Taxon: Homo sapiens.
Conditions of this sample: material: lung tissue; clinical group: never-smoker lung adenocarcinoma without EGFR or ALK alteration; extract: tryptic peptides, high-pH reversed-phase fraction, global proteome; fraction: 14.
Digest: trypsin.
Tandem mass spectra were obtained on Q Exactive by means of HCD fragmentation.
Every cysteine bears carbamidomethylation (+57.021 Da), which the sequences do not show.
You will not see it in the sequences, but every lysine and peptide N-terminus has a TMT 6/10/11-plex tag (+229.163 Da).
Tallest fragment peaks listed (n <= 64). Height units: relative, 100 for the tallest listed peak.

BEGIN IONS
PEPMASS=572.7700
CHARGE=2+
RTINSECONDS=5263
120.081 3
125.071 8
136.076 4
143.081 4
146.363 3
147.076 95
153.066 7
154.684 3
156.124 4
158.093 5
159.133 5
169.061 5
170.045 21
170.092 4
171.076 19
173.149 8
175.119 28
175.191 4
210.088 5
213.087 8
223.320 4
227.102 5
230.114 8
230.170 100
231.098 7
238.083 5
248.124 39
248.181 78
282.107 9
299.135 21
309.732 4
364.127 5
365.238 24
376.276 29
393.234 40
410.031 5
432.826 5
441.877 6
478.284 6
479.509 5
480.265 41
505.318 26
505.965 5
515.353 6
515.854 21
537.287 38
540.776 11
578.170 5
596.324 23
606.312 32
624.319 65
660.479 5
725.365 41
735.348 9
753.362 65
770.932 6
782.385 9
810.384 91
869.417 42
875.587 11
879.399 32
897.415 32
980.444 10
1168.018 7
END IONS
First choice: YSGSEGSTQ
Reliability: very strong
Mods: only the fixed ones; Precursor mass error: +0.7 ppm; Bond coverage: 8 of 8; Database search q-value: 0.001; Measured neutral mass: 1143.525 Da
Peak annotations:
- immonium Y, 136.08
- y1, 147.08
- y2-H2O, 230.11
- tag ion, 230.17
- y2-NH3, 231.10
- y2, 248.12
- a1, 365.24
- b1, 393.23
- b2, 480.27
- b3, 537.29
- a4, 596.32
- b4-H2O, 606.31
- b4, 624.32
- a5, 725.37
- b5-H2O, 735.35
- b5, 753.36
- a6, 782.39
- b6, 810.38
- a7, 869.42
- b7-H2O, 879.40
- b7, 897.42
- b8-H2O, 980.44